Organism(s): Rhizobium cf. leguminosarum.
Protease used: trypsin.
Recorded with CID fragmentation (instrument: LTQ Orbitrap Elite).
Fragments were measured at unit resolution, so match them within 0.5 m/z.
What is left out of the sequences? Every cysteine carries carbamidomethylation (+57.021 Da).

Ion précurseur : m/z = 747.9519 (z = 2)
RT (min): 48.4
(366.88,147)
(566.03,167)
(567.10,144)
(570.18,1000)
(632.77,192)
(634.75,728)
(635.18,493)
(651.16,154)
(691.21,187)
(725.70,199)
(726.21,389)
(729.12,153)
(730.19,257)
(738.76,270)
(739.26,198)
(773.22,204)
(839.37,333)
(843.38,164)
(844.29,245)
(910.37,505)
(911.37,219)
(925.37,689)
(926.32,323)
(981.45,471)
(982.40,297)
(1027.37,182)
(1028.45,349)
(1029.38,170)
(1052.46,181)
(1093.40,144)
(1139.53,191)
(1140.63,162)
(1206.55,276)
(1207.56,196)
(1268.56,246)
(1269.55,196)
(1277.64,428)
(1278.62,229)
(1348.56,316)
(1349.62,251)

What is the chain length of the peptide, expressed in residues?
15 amino acid residues.

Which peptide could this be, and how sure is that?
LIESAAALRPALAAK [99%]

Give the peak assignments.
570.18: y6
634.75: y13^2+
925.37: b9
910.37: y9
981.45: y10
1277.64: b13
726.21: y7
839.37: y8
926.32: b9 M+1
1348.56: b14
982.40: y10 M+1
1206.55: b12
738.76: prec-H2O^2+
1349.62: b14 M+1
1268.56: y13
1278.62: b13 M+1
911.37: y9 M+1
1207.56: b12 M+1
1269.55: y13 M+1
1139.53: y12
691.21: y14^2+
1052.46: y11
1140.63: y12 M+1
1093.40: b11

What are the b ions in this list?
b9, b11, b12, b13 and b14.